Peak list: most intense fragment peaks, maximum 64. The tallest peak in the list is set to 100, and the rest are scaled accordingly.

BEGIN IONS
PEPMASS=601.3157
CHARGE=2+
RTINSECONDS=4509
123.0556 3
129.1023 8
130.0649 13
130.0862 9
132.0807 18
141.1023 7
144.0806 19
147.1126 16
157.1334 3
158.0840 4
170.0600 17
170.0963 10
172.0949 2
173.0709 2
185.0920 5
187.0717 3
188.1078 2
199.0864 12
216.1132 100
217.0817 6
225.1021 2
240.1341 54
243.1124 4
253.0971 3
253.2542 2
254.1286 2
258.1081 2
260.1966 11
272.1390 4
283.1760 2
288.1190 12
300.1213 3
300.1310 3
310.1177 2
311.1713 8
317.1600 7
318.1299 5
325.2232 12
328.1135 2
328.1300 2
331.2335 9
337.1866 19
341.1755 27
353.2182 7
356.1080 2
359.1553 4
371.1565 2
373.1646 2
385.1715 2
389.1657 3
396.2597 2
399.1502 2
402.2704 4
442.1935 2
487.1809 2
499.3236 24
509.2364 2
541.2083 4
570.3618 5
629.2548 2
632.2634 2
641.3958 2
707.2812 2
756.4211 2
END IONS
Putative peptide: [Carbamidomethyl]-WTTDAAPAAIK
Est. probability: 0.75
Marked peaks:
216.1132,a1
240.1341,internal AAP
499.3236,y5
147.1126,y1
288.1190,internal TDA
260.1966,y2
130.0862,y1-17
331.2335,y3
311.1713,internal AAPA
129.1023,y1-18
317.1600,a2
353.2182,internal PAAI
570.3618,y6
318.1299,internal TTD
359.1553,internal TDAA
402.2704,y4
389.1657,internal TTDA
300.1213,internal TTD-18
258.1081,internal DAA
756.4211,y8
632.2634,b5
641.3958,y7

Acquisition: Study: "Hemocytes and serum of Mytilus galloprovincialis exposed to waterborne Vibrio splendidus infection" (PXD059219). The sample analysed here came from Mytilus galloprovincialis. The sample: run type: fraction series; material: hemocytes; tmt mix: 5 control and 5 Vibrio splendidus infected pools; fraction: high pH fraction 2. enzyme=trypsin. Which instrument? LTQ Orbitrap Elite.